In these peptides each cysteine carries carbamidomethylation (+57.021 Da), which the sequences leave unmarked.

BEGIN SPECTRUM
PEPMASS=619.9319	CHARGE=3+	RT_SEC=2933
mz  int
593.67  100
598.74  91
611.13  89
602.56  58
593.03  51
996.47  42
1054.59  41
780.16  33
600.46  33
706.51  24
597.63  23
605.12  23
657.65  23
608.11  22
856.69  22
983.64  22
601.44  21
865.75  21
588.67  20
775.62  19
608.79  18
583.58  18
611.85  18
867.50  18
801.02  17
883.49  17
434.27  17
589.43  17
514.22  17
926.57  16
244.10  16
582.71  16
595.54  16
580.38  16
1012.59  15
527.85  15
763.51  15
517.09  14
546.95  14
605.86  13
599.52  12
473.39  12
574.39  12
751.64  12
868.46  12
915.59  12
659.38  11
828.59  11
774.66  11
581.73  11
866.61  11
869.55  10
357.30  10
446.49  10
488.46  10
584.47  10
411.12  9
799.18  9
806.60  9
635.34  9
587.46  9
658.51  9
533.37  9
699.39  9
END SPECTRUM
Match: ISVPGM[+15.9949]TECPNCGEYK (probable)
Mods: oxidation on M6
Chemical formula: C76H120N20O28S3
Calculated monoisotopic mass: 1856.7743 Da
Backbone bonds with an ion: 3 of 15
Protein match: Large ribosomal subunit protein bL32 (rpmF, A6QFY1)
Protein positions: 22-37
Residues the ladder does not order: I1-V3, P4-E8, P10-K16
Marked peaks: {"y7+": 867.50, "y8++": 514.22, "y13++": 780.16, "b11-H2O++": 593.03, "y7+ isotope": 868.46}

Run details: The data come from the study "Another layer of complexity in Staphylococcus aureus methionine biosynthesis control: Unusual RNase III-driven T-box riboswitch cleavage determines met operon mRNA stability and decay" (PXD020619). Taxon: Staphylococcus aureus subsp. aureus str. Newman. Recorded for this sample: strain: Newman; material: cells; medium: chemically defined medium without methionine; treatment: methionine addition after methionine deprivation; dose: 10 mM methionine; time: 60 min after methionine addition; method: Orbitrap Elite, label-free. The digesting enzyme was trypsin. These are CID spectra. MS2 resolution: low (0.5 m/z tolerance).